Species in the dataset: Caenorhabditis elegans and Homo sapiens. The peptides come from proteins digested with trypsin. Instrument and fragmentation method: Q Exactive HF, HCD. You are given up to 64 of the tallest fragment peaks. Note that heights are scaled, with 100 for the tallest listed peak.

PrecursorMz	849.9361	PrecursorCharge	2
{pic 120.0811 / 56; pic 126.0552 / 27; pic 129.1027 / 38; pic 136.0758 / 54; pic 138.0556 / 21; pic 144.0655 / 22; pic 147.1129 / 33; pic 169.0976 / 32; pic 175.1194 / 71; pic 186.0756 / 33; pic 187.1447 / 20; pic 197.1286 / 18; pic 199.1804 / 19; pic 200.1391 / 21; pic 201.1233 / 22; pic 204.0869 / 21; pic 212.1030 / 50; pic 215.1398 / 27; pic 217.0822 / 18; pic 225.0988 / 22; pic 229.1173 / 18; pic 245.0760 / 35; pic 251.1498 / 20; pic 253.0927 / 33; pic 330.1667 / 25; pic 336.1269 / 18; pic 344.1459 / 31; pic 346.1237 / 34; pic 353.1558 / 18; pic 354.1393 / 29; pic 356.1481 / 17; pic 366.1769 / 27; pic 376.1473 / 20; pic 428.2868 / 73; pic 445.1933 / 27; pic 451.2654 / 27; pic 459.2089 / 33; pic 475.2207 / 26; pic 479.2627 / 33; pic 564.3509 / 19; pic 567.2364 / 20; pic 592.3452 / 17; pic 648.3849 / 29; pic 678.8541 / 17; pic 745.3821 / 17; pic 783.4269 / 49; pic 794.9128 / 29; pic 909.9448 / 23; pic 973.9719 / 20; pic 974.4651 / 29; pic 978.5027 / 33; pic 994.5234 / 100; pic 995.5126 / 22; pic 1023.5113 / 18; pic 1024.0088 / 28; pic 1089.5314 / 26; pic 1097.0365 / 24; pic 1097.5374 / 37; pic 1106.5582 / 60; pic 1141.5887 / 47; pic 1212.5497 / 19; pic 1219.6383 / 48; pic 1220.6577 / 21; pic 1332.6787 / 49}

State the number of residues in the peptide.
Its length is 15 residues.

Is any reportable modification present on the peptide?
No, none to report.

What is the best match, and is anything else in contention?
LTDEVFPNPEEPIAK [99%]

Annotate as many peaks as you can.
* 147.1129 = y1
* 428.2868 = y4
* 783.4269 = y7
* 994.5234 = y9
* 1141.5887 = y10
* 215.1398 = b2
* 330.1667 = b3
* 459.2089 = b4
* 129.1027 = y1-H2O
* 200.1391 = y2-H2O
* 201.1233 = y2-NH3
* 197.1286 = b2-H2O
* 187.1447 = a2
* 344.1459 = internal-DEV
* 346.1237 = internal-TDE
* 356.1481 = internal-PEE
* 445.1933 = internal-TDEV
* 120.0811 = Imm-F

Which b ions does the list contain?
b2, b3 and b4.

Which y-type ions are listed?
y1, y4, y7, y9 and y10.